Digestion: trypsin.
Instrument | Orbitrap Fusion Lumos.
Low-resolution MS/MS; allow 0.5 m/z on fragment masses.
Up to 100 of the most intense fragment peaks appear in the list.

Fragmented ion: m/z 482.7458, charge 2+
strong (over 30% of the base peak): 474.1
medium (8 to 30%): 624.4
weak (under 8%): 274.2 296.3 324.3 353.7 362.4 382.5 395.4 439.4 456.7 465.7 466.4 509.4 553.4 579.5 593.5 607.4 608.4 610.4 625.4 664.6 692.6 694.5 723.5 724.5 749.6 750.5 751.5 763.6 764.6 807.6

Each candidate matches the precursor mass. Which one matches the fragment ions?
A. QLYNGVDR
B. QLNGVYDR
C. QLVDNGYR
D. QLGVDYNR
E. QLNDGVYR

C - QLVDNGYR.

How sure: confident
Fragment matches: y_3 +GYR (395.4), y_4 +N (509.4), y_5 +D (624.4), y_6 +V (723.5), y_6^2+ (362.4), y_5-NH3 (607.4), b_3-NH3 (324.3), precursor-H2O^2+ (474.1), y_5-NH3 M+1 (608.4), y_5 M+1 (625.4), y_6 M+1 (724.5)